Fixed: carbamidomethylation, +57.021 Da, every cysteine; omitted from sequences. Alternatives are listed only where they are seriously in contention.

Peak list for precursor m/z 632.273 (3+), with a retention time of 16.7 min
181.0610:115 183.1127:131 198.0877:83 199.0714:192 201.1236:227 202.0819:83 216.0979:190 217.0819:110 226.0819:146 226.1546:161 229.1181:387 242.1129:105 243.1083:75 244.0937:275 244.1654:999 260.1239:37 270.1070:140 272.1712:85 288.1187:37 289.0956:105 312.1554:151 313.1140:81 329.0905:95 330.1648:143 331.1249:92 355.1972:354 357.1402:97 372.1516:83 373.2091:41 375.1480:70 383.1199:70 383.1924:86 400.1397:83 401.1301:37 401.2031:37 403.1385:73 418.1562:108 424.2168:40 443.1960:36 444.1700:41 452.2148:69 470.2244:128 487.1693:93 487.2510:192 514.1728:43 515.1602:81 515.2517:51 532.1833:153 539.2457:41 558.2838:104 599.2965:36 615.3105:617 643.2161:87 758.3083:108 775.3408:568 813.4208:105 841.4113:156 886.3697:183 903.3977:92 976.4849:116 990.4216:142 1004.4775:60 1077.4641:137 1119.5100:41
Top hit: IDTASSNESSQCGANEPK, probability 0.99
PTMs: only the fixed ones
Molecular formula: C73H119N23O34S
Calculated monoisotopic mass: 1893.8010 Da
Share of listed intensity explained: 78%
Cleavages seen: 12 of 17
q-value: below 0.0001
Source protein: Uncharacterized protein (LMXM_31_0350, E9B2F6)
Location: 389-406
Protein's organism: Leishmania mexicana
Measured neutral mass: 1893.797 Da
Fragment annotation: y(2) at 244.17, y(3) at 373.21, y(4) at 487.25, y(5) at 558.28, y(6) at 615.31, y(7) at 775.34, y(8) at 903.40, y(9) at 990.42, y(10) at 1077.46, b(2) at 229.12, b(3) at 330.16, b(4) at 401.20, y(2)-H2O at 226.15, y(3)-H2O at 355.20, y(7)-NH3 at 758.31, y(8)-NH3 at 886.37, y(8)-H2O++ at 443.20, b(3)-H2O at 312.16, b(4)-H2O at 383.19, b(5)-H2O at 470.22, a(2) at 201.12, SQ-H2O internal at 198.09, DT-H2O internal at 199.07, SN internal at 202.08, SQ internal at 216.10, DT internal at 217.08, NE-H2O internal at 226.08, TAS-H2O internal at 242.11, GAN internal at 243.11, NE internal at 244.09, TAS internal at 260.12, DTA-H2O internal at 270.11, DTA internal at 288.12, QC internal at 289.10, SNE-H2O internal at 313.11, SNE internal at 331.12, GANE internal at 372.15, DTAS internal at 375.15, CGAN internal at 403.14, SSNE internal at 418.16

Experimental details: Sample species: Leishmania mexicana MHOM/GT/2001/U1103. Digestion protease: trypsin. Which instrument and fragmentation? Q Exactive and HCD.